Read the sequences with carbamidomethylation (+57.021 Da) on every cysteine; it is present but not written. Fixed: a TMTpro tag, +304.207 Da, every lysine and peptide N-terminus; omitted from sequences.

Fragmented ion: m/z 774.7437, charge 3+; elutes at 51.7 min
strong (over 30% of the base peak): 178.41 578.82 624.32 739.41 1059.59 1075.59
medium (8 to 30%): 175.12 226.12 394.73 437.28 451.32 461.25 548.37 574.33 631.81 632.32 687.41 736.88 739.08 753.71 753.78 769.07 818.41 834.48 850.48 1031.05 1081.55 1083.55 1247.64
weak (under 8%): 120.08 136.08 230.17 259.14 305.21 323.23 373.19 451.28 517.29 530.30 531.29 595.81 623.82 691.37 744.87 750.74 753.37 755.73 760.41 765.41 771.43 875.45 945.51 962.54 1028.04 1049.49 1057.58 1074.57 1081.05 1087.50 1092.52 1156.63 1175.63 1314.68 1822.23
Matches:
1) RPTEICADP[Oxidation]QFIIGGATR (0.75)
2) something else (0.25)
Explained peaks: {"120.08": "F immonium", "175.12": "y1", "259.14": "y2-NH3", "305.21": "cleaved tag", "394.73": "b4^2+", "451.28": "b5^2+", "461.25": "y5", "531.29": "b6^2+", "574.33": "y6", "595.81": "y11^2+", "624.32": "b8^2+", "687.41": "y7", "744.87": "b10^2+", "769.07": "precursor-NH3^3+", "771.43": "b4-NH3", "818.41": "b11^2+", "834.48": "y8", "945.51": "y9-NH3", "962.54": "y9", "1057.58": "y10-H2O", "1075.59": "y10", "1247.64": "b8"}

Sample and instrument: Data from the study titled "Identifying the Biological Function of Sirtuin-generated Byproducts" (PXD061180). organism=Homo sapiens. Sample conditions: strain: HCT116; material: cell lysate; extract: soluble fraction after 48-58 °C heat gradient; multiplexed treatments: water control, O-acetyl-ADP-ribose, ADP-ribose, nicotinamide, NAD, AMP (1 mM each). Peptides were produced with trypsin as the protease. The instrument in this experiment was Orbitrap Fusion Lumos; ions were fragmented by HCD.